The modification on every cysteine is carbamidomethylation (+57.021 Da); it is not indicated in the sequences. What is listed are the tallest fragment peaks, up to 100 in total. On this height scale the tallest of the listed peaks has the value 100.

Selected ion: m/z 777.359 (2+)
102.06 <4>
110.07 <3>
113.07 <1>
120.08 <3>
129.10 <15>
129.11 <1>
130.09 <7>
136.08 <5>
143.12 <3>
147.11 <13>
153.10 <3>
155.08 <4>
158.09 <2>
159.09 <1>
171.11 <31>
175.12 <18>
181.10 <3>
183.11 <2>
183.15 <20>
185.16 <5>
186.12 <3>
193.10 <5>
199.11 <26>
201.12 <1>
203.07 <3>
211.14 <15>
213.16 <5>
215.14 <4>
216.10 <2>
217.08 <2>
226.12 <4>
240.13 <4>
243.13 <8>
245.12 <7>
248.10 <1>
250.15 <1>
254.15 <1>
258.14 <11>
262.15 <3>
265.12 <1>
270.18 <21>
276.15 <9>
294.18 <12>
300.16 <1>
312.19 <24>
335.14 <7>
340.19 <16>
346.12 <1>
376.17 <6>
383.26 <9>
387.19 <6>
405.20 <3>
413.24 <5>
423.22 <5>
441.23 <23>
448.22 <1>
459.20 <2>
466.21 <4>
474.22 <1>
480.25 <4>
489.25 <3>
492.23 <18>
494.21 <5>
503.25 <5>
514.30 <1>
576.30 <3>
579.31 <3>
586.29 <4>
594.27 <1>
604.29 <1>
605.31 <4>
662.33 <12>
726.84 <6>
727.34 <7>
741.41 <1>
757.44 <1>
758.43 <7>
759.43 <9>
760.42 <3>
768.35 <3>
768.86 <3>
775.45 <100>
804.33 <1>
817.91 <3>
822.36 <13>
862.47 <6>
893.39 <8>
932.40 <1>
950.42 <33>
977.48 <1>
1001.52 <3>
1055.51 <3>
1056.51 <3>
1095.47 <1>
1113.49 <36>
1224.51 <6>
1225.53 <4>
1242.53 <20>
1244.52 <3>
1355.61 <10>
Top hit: TPLEYGACGLSEEK, 99%
Mods: only the fixed ones
Chemical formula: C66H104N16O25S
Intensity explained: 61%
Fragment ions:
ion	m/z
immonium E	102.06
y1-H2O	129.10
y1-NH3	130.09
immonium Y	136.08
y1	147.11
a2	171.11
b2-H2O	181.10
LS-H2O internal	183.11
PL-CO internal	183.15
b2	199.11
LS internal	201.12
PL internal	211.14
LE-CO internal	215.14
SE internal	217.08
LE internal	243.13
y2-H2O	258.14
y2	276.15
b3-H2O	294.18
b3	312.19
PLE internal	340.19
GACG internal	346.12
y3-H2O	387.19
y3	405.20
a4	413.24
b4-H2O	423.22
b4	441.23
y4-H2O	474.22
y4	492.23
PLEY internal	503.25
a5	576.30
b5-H2O	586.29
b5	604.29
y5	605.31
y6	662.33
y13++	726.84
y13++ 13C	727.34
precursor-H2O++	768.35
precursor-H2O++ 13C	768.86
y7	822.36
y8	893.39
y9-H2O	932.40
y9	950.42
y10-H2O	1095.47
y10	1113.49
y11-H2O	1224.51
y11	1242.53
y12	1355.61

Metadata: In terms of species, the sample is from Homo sapiens. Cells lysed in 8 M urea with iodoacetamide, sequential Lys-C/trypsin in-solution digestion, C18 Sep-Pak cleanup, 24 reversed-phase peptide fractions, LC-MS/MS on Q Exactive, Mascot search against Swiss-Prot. Sample details: run type: fraction series; strain: MHCC97H; material: cells; health: hepatocellular carcinoma; method: Q Exactive, data-dependent LC-MS/MS. Tandem mass spectra were obtained by HCD.